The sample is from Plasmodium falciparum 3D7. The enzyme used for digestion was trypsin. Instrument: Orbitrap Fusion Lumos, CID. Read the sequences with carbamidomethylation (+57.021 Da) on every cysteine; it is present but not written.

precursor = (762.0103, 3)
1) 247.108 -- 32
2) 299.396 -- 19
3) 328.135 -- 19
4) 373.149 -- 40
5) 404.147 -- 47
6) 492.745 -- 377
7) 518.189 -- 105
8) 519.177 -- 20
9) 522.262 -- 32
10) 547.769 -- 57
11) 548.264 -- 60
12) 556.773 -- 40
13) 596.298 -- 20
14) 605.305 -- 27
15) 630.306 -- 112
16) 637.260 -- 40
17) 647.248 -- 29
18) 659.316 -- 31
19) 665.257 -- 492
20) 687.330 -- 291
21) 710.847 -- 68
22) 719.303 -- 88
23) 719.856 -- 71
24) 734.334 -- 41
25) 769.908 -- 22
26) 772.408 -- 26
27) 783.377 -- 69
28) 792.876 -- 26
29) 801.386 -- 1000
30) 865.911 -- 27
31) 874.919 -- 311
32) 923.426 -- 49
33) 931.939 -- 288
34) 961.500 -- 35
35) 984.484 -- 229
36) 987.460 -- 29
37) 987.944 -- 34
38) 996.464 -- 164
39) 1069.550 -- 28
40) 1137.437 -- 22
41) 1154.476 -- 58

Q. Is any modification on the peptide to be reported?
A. Yes, report oxidation on M17.

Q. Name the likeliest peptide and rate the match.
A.
- EYENFVENFQPDLHDIM[Oxidation]K: 99%

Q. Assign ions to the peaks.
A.
522.262  y4
659.316  y5
772.408  y6
984.484  y8
492.745  y8^2
556.773  y9^2
630.306  y10^2
687.330  y11^2
801.386  y13^2
874.919  y14^2
931.939  y15^2
996.464  y16^2
547.769  y9-18^2
548.264  y9-17^2
792.876  y13-17^2
865.911  y14-18^2
923.426  y15-17^2
987.460  y16-18^2
987.944  y16-17^2
404.147  b3-18
518.189  b4-18
519.177  b4-17
665.257  b5-18
1154.476  b9-18

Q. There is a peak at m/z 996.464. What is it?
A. The peak at m/z 996.464 comes from y16^2, that is, the last 16 residues (ENFVENFQPDLHDIMK), charge 2+.

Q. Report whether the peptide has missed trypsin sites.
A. There are none.

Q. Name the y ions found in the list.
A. y4, y5, y6, y8, y9, y10, y11, y13, y14, y15 and y16.